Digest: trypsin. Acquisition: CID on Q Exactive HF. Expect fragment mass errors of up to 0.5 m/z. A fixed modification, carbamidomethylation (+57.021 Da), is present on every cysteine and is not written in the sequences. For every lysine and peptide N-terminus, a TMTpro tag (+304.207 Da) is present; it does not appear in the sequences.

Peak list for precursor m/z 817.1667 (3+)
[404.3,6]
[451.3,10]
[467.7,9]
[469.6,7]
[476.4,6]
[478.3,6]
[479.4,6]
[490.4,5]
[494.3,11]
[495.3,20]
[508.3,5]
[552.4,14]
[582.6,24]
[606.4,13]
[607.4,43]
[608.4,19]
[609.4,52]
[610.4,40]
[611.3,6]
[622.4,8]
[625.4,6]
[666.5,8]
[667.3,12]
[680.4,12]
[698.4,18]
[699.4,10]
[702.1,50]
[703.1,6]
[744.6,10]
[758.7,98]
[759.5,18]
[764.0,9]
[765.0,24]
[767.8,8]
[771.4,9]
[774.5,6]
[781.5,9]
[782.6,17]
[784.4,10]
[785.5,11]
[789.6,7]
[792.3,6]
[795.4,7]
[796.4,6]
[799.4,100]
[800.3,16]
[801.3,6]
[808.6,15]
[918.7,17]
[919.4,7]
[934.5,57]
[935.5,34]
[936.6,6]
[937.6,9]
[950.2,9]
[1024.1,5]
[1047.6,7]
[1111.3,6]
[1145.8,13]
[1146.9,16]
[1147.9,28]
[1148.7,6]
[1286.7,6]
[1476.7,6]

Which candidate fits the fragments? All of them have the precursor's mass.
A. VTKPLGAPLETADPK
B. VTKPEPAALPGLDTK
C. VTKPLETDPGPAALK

Choice B, VTKPEPAALPGLDTK. Ion types: b and y; matched: 5 for A, 14 for B and 7 for C.

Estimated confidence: 99%
Fragment matches:
758.7	b9^2
934.5	y6
702.1	b8^2
935.5	y6 iso1
582.6	b5^2
552.4	y2
1145.8	b5-18
667.3	y3
451.3	y1
467.7	y6^2
937.6	b3
666.5	b7^2
1047.6	y7
1286.7	y10
404.3	b1